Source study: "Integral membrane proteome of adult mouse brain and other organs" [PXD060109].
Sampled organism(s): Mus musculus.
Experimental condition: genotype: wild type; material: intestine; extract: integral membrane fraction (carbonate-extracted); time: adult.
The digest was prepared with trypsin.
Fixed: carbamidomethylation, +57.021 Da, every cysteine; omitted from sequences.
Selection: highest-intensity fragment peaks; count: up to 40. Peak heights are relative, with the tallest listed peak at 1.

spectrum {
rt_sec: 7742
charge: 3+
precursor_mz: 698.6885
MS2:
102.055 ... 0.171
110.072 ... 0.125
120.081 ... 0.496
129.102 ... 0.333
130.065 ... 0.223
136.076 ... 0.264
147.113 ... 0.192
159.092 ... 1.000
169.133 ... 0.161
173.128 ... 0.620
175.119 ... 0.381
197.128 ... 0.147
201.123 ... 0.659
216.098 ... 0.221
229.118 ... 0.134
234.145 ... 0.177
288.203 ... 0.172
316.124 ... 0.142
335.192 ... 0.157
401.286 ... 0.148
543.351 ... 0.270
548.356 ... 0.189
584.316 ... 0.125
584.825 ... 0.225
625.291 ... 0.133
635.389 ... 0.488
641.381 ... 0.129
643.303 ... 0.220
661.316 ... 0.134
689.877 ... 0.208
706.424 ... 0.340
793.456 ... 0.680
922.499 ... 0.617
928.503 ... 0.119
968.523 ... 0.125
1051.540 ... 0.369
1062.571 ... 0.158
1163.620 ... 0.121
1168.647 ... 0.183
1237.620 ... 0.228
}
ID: TVSQSSAPVWEESASFLIR
Certainty: near certain
Theoretical neutral mass: 2093.0429 Da | Bonds covered: 12 of 18 | Protein match: Extended synaptotagmin-1 (Esyt1, Q3U7R1) | Residues: 823-841 | Protein's organism: Mus musculus
Fragment annotation: y1 +R at 175.12 | y2 +I at 288.20 | y3 +L at 401.29 | y4 +F at 548.36 | y5 +S at 635.39 | y6 +A at 706.42 | y7 +S at 793.46 | y8 +E at 922.50 | y9 +E at 1051.54 | y10 +W at 1237.62 | b2 +TV at 201.12 | b7 at 661.32 | b7-H2O at 643.30 | a2 at 173.13 | int. PV-CO at 169.13 | int. PV at 197.13 | int. SQ at 216.10 | immonium E at 102.06 | immonium F at 120.08 | immonium W at 159.09